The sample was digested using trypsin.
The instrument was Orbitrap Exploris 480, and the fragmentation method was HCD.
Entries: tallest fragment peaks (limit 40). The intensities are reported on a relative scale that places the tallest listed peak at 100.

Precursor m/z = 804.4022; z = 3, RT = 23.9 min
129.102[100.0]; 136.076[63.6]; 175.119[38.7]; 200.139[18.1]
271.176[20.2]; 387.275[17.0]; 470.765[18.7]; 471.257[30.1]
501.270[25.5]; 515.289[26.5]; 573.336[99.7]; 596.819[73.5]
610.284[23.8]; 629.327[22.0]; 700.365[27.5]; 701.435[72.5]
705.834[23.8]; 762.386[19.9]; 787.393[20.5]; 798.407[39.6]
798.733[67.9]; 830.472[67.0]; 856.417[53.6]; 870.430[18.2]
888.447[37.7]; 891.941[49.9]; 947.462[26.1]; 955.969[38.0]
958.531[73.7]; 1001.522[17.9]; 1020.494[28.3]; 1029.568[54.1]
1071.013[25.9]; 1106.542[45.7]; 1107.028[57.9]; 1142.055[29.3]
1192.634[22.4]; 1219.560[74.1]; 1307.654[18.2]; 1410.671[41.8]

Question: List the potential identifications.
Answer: KAATEQASTICDYAQEKGEVIR
P(correct): 99%
Runners-up: none in contention

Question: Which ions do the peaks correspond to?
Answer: 175.119: y1+, 387.275: y3+, 573.336: y5+, 701.435: y6+, 830.472: y7+, 958.531: y8+, 1029.568: y9+, 515.289: y9++, 1192.634: y10+, 596.819: y10++, 1307.654: y11+, 1410.671: y12+, 705.834: y12++, 762.386: y13++, 856.417: y15++, 891.941: y16++, 955.969: y17++, 1020.494: y18++, 1071.013: y19++, 1106.542: y20++, 1142.055: y21++, 200.139: b2+, 271.176: b3+, 501.270: b5+, 629.327: b6+, 700.365: b7+, 787.393: b8+, 888.447: b9+, 1001.522: b10+, 1219.560: b12+, 610.284: b12++, 470.765: y8-H2O++, 471.257: y8-NH3++, 947.462: y17-NH3++, 870.430: b9-H2O+, 798.407: parent-H2O+++, 798.733: parent-NH3+++, 136.076: imm(Y)

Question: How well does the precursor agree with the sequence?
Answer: +2.0 ppm, based on a calculated m/z of 804.4006.

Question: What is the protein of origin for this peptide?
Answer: DUF883 domain-containing protein (Amuc_0162, B2ULW2), residues 48 to 69.

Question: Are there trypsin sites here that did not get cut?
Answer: missed=2; after K1 and K17.